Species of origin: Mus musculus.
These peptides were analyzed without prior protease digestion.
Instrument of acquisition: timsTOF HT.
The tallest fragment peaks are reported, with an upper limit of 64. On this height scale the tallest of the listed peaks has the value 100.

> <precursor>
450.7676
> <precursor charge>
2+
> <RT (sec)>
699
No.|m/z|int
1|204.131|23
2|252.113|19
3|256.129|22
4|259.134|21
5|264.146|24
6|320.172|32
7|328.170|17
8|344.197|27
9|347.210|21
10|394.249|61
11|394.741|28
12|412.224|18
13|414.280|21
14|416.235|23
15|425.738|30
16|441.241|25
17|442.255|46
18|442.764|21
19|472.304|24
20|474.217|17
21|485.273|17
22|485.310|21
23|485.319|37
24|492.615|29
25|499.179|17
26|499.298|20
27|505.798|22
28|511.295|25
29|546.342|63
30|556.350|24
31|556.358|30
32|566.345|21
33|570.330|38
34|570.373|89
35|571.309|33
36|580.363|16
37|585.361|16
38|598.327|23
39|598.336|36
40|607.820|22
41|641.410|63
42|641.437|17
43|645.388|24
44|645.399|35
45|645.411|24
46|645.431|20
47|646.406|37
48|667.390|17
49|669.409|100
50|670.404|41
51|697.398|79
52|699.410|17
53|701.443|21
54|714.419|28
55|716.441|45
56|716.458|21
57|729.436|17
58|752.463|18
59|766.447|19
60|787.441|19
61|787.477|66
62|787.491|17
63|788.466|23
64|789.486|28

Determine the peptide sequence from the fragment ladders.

In neutral form, the 2+ precursor at m/z 450.7676 has a mass of 899.521 Da.

y series, read from the C-terminus, starting from water plus a proton (19.018):
y2 204.131: +185.113 = a gap that could be G + K
y 546.342: +342.211 = an unassigned stretch
y 645.399: +99.057 = V
y 716.441: +71.042 = A
y 787.477: +71.036 = A
Gap between the last y ion and the whole peptide (MH+): 113.05 = A with the terminal +42.01

Reading the b ions from the N-terminus, with a proton (1.007) as the start:
b 256.129: +255.122 = an unassigned stretch
b 511.295: +255.166 = a gap that could be R + V
b 598.327: +87.032 = S
b 697.398: +99.071 = V
Going from the last b ion to the whole peptide (MH+ minus water): 185.12 = a gap that could be G + K

Given the precursor mass, the b ion at 511.295 and the y ion at 546.342 break bonds that are 156.10 apart: R

What the steps support is [+42.0106]-AAAVRSV[gap 185.113]; they leave the rest open.

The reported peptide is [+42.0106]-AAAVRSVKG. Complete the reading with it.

KG accounts for the 185.113 gap (calc. 185.116).
The peptide's calculated mass is 899.519 Da.

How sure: confident, 99%
Explained peaks: y2 204.131 | y5 546.342 | y6 645.399 | y7 716.441 | y8 787.477 | y8²⁺ 394.249 | b3 256.129 | b5 511.295 | b6 598.327 | b7 697.398 | y7-NH3 699.410 | prec-NH3²⁺ 442.255